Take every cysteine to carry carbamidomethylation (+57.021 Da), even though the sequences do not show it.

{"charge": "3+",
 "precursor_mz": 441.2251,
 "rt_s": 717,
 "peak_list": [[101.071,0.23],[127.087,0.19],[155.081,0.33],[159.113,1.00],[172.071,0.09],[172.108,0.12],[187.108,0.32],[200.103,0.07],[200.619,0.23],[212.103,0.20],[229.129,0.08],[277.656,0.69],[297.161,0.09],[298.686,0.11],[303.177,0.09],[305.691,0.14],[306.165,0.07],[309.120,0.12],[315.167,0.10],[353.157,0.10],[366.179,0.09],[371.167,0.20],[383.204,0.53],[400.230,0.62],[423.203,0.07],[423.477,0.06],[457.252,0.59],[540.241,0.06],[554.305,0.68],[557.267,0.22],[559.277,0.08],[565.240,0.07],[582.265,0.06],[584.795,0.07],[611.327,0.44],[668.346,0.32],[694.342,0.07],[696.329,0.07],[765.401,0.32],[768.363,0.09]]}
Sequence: SVQAGNPGGPGPGGR(me) [firm]
PTMs: methylation on R15
Molecular formula: C54H88N20O19
Precursor mass error: +0.0 ppm
Cleavages seen: 9 of 14
Organism: Homo sapiens
Neutral mass: 1320.653 Da
Order taken from the database: S1-V2, A4-N6, G13-R15
Annotation: imm(Q) at 101.071, internal PG-CO at 127.087, internal PG at 155.081, a_2 at 159.113, internal GN at 172.071, y_1-NH3 at 172.108, b_2 at 187.108, internal QA at 200.103, y_4²⁺ at 200.619, internal NP at 212.103, y_5²⁺ at 229.129, y_6²⁺ at 277.656, y_3 at 303.177, y_7²⁺ at 306.165, b_3 at 315.167, internal PGGPG at 366.179, internal QAGN at 371.167, y_9²⁺ at 383.204, y_4 at 400.230, y_5 at 457.252, b_6-NH3 at 540.241, y_6 at 554.305, b_6 at 557.267, y_7 at 611.327, y_8 at 668.346, y_9 at 765.401, b_9 at 768.363

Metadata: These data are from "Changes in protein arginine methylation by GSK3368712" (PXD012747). The sample material stems from Homo sapiens. Proteins were subjected to digestion with trypsin. Fragmentation | HCD.